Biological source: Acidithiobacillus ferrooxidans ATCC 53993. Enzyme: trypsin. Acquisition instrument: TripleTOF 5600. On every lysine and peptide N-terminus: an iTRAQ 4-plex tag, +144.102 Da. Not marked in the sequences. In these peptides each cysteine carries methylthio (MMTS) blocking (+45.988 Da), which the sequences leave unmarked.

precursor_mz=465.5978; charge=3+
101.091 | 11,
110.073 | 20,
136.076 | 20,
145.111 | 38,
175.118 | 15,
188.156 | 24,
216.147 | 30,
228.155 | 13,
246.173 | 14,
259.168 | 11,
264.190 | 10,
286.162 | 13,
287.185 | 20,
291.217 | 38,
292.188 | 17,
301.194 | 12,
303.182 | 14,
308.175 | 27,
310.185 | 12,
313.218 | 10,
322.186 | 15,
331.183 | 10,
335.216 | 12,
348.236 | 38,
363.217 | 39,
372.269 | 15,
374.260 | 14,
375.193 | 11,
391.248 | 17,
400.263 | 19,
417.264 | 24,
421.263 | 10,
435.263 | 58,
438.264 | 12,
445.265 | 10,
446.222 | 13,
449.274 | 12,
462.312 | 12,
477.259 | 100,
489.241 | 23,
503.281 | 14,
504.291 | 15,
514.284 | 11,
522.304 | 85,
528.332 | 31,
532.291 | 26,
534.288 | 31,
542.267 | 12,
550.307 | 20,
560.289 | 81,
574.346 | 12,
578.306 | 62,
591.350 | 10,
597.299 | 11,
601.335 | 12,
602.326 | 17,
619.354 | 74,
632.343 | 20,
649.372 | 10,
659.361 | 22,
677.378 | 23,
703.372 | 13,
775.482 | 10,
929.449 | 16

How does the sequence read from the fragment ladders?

The precursor at m/z 465.5978, charge 3+, has a neutral mass of 1393.772 Da.

Reading from the C-terminal end, the y series starts at water plus a proton (19.018):
y1 291.217: +272.199 = K(+144.10)
y2 348.236: +57.019 = G
y3 435.263: +87.027 = S
y4 522.304: +87.041 = S
y5 619.354: +97.050 = P
What remains between the final y ion and the whole peptide (MH+)? 775.42 = a gap that this step does not resolve

For the b series, read from the N-terminus and start from a proton (1.007):
b1 216.147: +215.140 = A with the terminal +144.10
b2 363.217: +147.070 = F
b3 477.259: +114.042 = N
b4 578.306: +101.047 = T
b5 677.378: +99.072 = V

Given the precursor mass, the b ion at 677.378 and the y ion at 619.354 break bonds that are 99.05 apart: V

The sequence assigned to this spectrum is AFNTVVPSSGK, and its computed mass is 1393.781 Da.

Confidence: 0.99
Annotated peaks: 291.217: y1, 348.236: y2, 435.263: y3, 522.304: y4, 619.354: y5, 310.185: y5++, 216.147: b1, 363.217: b2, 477.259: b3, 578.306: b4, 677.378: b5, 417.264: y3-H2O, 504.291: y4-H2O, 601.335: y5-H2O, 602.326: y5-NH3, 560.289: b4-H2O, 659.361: b5-H2O, 335.216: a2, 145.111: intact tag